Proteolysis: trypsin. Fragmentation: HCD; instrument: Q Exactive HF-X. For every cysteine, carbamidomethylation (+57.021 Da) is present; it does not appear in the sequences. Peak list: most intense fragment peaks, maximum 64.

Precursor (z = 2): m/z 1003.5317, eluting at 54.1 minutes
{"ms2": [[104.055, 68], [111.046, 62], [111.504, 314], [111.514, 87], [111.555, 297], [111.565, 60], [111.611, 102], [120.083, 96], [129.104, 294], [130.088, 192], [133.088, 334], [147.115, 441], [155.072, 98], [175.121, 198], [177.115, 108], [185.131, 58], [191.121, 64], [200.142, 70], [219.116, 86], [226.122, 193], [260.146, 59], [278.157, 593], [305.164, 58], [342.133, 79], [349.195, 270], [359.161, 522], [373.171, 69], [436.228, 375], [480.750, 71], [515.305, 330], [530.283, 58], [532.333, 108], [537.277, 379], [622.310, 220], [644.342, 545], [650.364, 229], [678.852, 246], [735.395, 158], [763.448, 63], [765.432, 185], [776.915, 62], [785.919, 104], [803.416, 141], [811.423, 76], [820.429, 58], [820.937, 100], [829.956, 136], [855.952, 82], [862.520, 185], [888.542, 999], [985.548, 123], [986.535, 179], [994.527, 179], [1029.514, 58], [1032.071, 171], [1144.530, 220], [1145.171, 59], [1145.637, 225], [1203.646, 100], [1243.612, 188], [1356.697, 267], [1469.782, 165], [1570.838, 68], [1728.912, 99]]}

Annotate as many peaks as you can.
ion	m/z
y(2)+	278.157
y(1)+	147.115
y(5)+	537.277
y(4)+	436.228
y(1)-H2O+	129.104
y(3)+	349.195
b(12)+	1356.697
b(12)++	678.852
y(6)+	650.364
b(11)++	622.310
y(1)-NH3+	130.088
b(11)+	1243.612
y(14)++	765.432
y(8)+	862.520
precursor-H2O++	994.527
b(13)+	1469.782
b(13)++	735.395
b(7)+	803.416
y(15)++	829.956
b(14)++	785.919
y(11)+	1203.646
b(15)-H2O++ isotope	820.937
b(16)+	1728.912
Imm-F	120.083
b(2)+	219.116
b(16)-H2O++	855.952
internal PED	342.133
Imm-M	104.055
b(14)+	1570.838
a(2)+	191.121
y(7)+	763.448
b(14)-H2O++	776.915
y(2)-H2O+	260.146
b(15)-H2O++	820.429
b(9)+	1029.514

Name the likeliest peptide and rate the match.
AFEEGLRPEDVILTSAMK
Assignment confidence: 0.99
Other candidates: none close